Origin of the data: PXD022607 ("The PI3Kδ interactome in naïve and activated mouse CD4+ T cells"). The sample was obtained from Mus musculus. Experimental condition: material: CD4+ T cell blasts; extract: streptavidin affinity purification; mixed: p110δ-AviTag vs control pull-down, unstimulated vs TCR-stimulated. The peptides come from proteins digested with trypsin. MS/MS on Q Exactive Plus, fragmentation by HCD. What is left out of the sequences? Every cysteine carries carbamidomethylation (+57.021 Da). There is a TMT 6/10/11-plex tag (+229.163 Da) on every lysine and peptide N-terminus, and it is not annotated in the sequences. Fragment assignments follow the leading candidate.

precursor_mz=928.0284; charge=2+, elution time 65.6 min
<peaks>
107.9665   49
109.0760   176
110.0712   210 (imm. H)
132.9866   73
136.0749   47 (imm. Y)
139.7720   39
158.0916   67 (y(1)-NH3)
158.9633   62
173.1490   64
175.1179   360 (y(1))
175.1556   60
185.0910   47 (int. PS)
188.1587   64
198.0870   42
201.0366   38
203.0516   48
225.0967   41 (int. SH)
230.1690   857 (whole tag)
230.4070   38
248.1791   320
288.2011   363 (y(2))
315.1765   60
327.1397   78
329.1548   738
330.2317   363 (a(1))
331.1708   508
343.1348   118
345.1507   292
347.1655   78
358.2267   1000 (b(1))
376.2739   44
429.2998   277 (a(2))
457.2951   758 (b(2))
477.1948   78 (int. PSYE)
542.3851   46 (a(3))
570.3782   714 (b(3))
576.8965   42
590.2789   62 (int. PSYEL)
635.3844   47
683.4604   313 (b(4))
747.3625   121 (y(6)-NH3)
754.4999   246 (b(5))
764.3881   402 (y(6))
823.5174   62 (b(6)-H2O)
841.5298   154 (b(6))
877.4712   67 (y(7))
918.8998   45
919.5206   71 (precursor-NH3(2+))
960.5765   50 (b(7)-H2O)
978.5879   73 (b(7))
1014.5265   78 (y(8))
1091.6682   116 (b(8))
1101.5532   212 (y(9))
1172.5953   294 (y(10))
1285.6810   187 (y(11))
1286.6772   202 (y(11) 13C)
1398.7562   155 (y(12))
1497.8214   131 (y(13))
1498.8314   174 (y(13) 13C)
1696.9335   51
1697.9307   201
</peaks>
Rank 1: QVLIASHLPSYELR [very strong, 99%]
Modifications: only the fixed ones
Elemental formula: C82[13C]4H140N21[15N]O23
Monoisotopic mass: 1854.0566 Da
Intensity explained: 71%
Bonds covered: 10 of 13
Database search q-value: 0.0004